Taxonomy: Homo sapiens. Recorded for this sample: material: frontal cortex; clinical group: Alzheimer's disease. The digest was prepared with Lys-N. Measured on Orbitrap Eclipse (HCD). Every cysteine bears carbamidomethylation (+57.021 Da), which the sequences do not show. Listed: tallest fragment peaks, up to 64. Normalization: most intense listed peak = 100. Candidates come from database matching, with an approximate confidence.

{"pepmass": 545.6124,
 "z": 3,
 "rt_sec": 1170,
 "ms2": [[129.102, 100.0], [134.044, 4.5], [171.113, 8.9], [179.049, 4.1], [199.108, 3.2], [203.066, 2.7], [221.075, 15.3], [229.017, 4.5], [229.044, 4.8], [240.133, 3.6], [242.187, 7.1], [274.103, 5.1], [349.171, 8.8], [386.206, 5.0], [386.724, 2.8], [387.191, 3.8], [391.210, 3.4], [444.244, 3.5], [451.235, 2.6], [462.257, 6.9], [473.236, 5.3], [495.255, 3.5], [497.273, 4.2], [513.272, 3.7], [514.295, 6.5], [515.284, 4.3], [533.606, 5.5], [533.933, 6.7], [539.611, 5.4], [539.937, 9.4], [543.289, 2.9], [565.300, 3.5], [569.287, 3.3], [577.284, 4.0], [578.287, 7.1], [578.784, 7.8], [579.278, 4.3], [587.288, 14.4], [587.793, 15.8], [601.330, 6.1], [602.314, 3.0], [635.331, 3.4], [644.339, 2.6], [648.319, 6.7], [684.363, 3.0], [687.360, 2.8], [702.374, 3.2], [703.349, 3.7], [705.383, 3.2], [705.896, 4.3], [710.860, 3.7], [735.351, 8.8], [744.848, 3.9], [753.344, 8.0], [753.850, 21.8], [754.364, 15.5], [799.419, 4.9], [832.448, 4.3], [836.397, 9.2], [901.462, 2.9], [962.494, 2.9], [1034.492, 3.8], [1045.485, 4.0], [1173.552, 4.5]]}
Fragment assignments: y1 = 134.044; y2 = 221.075; y3 = 349.171; y4 = 462.257; y5 = 577.284; y6 = 648.319; y7 = 735.351; y8 = 836.397; y10 = 1034.492; b4 = 386.206; b5 = 514.295; b6 = 601.330; b8 = 799.419; b12 = 1173.552; b12^2 = 587.288; y2-H2O = 203.066; y4-H2O = 444.244; y15-H2O^2 = 744.848; b3-NH3 = 240.133; b5-NH3 = 497.273; b8-H2O^2 = 391.210; b12-H2O^2 = 578.287; b12-NH3^2 = 578.784; precursor-H2O^3 = 539.611; precursor-NH3^3 = 539.937; int. SAD = 274.103; b12^2 iso1 = 587.793
Best hit: KGAEKSPTTSADLKSD - 0.99
Modifications: none | Theoretical neutral mass: 1633.8159 Da | Backbone bonds with an ion: 11 of 15 | Protein's organism: Homo sapiens